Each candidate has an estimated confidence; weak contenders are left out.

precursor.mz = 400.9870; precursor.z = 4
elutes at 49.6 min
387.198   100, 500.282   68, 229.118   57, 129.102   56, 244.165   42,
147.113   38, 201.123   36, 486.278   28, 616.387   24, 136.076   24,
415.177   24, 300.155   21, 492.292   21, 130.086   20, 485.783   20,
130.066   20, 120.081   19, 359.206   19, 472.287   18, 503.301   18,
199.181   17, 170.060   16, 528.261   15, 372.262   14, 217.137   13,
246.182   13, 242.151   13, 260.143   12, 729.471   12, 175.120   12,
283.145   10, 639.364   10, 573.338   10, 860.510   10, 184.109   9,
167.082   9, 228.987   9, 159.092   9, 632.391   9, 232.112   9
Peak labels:
- y(1)-H2O, 129.102
- y(1)-NH3, 130.086
- y(1), 147.113
- internal LQ, 242.151
- y(2), 244.165
- internal MK, 260.143
- a(3), 359.206
- y(3), 372.262
- b(3), 387.198
- a(4), 472.287
- y(4)-NH3, 486.278
- b(4), 500.282
- y(4), 503.301
- y(5), 616.387
- y(6), 729.471
- y(7), 860.510
Candidate: RTEILQMLLMKPK
Confidence in the match: 99%
Other candidates: none in contention
Modifications: none
Molecular formula: C71H129N19O18S2
Calculated monoisotopic mass: 1599.9204 Da
Precursor error: -1.0 ppm
Backbone bonds with an ion: 9 of 12
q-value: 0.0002
Order not shown by the fragments: R1-E3, L5-Q6

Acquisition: Experimental condition: organism: Metallosphaera javensis; material: whole cells; treatment: none (host monoculture). enzyme=trypsin. Which instrument and fragmentation? Orbitrap Exploris 480 and HCD.